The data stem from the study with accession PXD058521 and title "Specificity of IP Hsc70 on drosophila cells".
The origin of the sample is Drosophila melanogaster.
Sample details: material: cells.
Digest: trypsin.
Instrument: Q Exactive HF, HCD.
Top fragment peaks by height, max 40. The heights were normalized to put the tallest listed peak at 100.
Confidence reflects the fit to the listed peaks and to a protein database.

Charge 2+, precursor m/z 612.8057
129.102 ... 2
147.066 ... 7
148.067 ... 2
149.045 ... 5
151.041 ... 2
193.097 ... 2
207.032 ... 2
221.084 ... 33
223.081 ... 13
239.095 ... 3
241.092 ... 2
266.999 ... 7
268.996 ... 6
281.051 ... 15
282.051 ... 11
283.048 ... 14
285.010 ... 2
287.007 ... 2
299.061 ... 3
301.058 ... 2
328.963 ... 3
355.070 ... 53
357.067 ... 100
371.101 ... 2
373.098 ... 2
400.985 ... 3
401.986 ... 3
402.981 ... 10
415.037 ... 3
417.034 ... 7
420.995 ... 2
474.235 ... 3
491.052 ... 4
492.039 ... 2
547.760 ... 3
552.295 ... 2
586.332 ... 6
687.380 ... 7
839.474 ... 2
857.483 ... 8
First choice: GYM(ox)GLTGAP(ox)GLR [long shot]
Neutral mass: 1223.597 Da
Interpreted peaks:
129.102 ... 2 = none
147.066 ... 7 = none
148.067 ... 2 = none
149.045 ... 5 = none
151.041 ... 2 = none
193.097 ... 2 = a2
207.032 ... 2 = none
221.084 ... 33 = none
223.081 ... 13 = none
239.095 ... 3 = none
241.092 ... 2 = none
266.999 ... 7 = none
268.996 ... 6 = none
281.051 ... 15 = none
282.051 ... 11 = none
283.048 ... 14 = none
285.010 ... 2 = none
287.007 ... 2 = none
299.061 ... 3 = none
301.058 ... 2 = none
328.963 ... 3 = none
355.070 ... 53 = none
357.067 ... 100 = none
371.101 ... 2 = none
373.098 ... 2 = none
400.985 ... 3 = none
401.986 ... 3 = none
402.981 ... 10 = none
415.037 ... 3 = none
417.034 ... 7 = none
420.995 ... 2 = none
474.235 ... 3 = b5-CH4SO
491.052 ... 4 = none
492.039 ... 2 = none
547.760 ... 3 = none
552.295 ... 2 = none
586.332 ... 6 = y6
687.380 ... 7 = y7
839.474 ... 2 = y9-H2O
857.483 ... 8 = y9